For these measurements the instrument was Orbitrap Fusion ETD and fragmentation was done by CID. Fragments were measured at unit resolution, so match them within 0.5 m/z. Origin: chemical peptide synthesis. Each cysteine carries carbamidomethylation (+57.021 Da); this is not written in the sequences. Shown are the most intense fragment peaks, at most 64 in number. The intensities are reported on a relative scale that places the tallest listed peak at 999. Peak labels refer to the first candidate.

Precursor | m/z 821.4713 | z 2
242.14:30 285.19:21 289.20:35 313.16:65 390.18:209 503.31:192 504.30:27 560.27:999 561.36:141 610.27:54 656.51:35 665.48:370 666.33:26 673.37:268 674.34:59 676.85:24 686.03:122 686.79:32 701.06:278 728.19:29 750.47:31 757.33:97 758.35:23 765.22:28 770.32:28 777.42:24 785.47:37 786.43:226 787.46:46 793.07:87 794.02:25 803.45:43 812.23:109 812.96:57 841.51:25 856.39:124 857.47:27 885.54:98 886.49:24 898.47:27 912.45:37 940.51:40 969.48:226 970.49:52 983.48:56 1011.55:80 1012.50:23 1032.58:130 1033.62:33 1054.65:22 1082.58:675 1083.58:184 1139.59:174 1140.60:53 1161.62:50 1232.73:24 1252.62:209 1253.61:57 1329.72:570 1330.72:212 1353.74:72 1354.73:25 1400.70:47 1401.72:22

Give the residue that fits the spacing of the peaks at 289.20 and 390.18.
Taking the difference yields 100.98, in agreement with threonine (T), residue mass 101.05.

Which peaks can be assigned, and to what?
* 242.14 = b3
* 285.19 = a4
* 289.20 = y2
* 313.16 = b4
* 390.18 = y3
* 503.31 = y4
* 504.30 = y4 13C
* 560.27 = y5
* 561.36 = y5 13C
* 610.27 = b7
* 665.48 = y12 2+
* 673.37 = y6
* 674.34 = y6 13C
* 701.06 = y13 2+
* 750.47 = y14 2+
* 757.33 = b8
* 758.35 = b8 13C
* 786.43 = y7
* 787.46 = y7 13C
* 812.23 = precursor-H2O 2+
* 856.39 = b9
* 857.47 = b9 13C
* 885.54 = y8
* 886.49 = y8 13C
* 969.48 = b10
* 970.49 = b10 13C
* 1032.58 = y9
* 1033.62 = y9 13C
* 1054.65 = a11
* 1082.58 = b11
* 1083.58 = b11 13C
* 1139.59 = b12
* 1140.60 = b12 13C
* 1161.62 = y10
* 1232.73 = y11
* 1252.62 = b13
* 1253.61 = b13 13C
* 1329.72 = y12
* 1330.72 = y12 13C
* 1353.74 = b14
* 1354.73 = b14 13C
* 1400.70 = y13
* 1401.72 = y13 13C

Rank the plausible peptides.
AAVAPAEFVLLGITNR (almost certain, 99%)

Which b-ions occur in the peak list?
b3, b4, b7, b8, b9, b10, b11, b12, b13 and b14.

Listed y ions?
y2, y3, y4, y5, y6, y7, y8, y9, y10, y11, y12, y13 and y14.

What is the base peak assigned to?
That peak, m/z 560.27, is y5: the last 5 residues (GITNR), charge 1+.

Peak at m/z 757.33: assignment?
What appears at m/z 757.33 is b8, namely the first 8 residues (AAVAPAEF), charge 1+.